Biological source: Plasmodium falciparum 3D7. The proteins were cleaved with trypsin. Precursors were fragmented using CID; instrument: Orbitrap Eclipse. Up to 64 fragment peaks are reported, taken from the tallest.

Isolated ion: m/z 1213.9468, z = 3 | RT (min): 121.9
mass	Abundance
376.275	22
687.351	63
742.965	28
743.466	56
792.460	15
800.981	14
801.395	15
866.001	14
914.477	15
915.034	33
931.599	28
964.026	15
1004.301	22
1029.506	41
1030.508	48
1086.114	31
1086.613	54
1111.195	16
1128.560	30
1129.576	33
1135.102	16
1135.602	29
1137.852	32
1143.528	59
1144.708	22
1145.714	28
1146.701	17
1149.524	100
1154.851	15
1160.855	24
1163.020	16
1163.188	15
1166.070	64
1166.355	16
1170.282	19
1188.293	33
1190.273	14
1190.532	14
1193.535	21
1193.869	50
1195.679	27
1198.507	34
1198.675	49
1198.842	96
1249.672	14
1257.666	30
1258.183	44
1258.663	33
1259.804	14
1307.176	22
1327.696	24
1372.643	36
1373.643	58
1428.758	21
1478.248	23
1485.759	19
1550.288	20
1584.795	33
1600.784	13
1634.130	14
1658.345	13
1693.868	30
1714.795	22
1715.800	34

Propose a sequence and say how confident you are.
[+229.1629]-NVEDNLDVEDNLDVEDNLINVK[+229.1629]ES[+79.9663]K[+229.1629] (0.99)

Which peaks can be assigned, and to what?
y1	376.275
b4	687.351
b5	801.395
b6	914.477
b7	1029.506
b10	1372.643
b13	1714.795
y4-H3PO4	931.599
y6-H3PO4	1144.708
y9-H3PO4++	742.965
y22-H3PO4++	1485.759
y23-H3PO4++	1550.288
b7 isotope	1030.508
y6-H3PO4 isotope	1145.714
b10 isotope	1373.643
b13 isotope	1715.800

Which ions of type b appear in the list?
b4, b5, b6, b7, b10 and b13.

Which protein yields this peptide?
Myosin E, putative (PF3D7_0613900, C6KSY1), residues 1386 to 1410.